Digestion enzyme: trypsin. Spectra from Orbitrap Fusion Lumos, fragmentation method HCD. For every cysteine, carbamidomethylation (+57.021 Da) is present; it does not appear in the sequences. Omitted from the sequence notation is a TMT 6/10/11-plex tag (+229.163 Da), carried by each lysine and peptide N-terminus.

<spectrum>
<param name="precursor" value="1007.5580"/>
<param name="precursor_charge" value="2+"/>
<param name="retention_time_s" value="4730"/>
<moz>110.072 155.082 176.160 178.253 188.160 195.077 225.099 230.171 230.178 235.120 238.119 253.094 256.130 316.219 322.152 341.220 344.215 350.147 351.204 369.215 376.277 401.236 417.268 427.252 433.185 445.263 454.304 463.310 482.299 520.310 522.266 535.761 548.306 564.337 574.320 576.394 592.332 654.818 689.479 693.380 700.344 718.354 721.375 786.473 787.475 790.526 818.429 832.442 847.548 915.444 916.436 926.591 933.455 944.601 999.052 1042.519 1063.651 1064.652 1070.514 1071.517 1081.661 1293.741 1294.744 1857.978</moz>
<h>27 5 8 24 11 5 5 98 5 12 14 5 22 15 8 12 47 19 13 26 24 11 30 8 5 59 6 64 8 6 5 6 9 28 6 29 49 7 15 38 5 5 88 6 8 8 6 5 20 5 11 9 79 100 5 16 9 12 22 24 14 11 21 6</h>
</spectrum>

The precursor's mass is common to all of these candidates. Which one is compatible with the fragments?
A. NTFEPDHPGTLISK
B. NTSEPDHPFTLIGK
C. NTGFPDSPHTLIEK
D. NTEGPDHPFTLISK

The answer is A, NTFEPDHPGTLISK.

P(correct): 0.99
Labelled peaks: y7 at 944.60, tag ion at 230.17, b4 at 721.38, b6 at 933.46, y2 at 463.31, b2 at 445.26, b3 at 592.33, b1 at 344.22, a4 at 693.38, a2 at 417.27, y3 at 576.39, a3 at 564.34, H immonium at 110.07, internal-PGTL at 369.22, b7 isotope at 1071.52, y1 at 376.28, internal-PGT at 256.13, b7 at 1070.51, y6 at 847.55, internal-PDH at 350.15, a7 at 1042.52, a1 at 316.22, y4 at 689.48, y8 at 1081.66, internal-PGT-H2O at 238.12, internal-HP at 235.12, b6-NH3 at 916.44, y10 at 1293.74, y7-H2O at 926.59, y8-H2O at 1063.65, b2-H2O at 427.25, internal-PGTLI at 482.30, y5 at 790.53, b5 at 818.43, b7++ at 535.76, b3-H2O at 574.32, prec-NH3++ at 999.05, b6-H2O at 915.44, internal-PG at 155.08, internal-DH-CO at 225.10, internal-DH at 253.09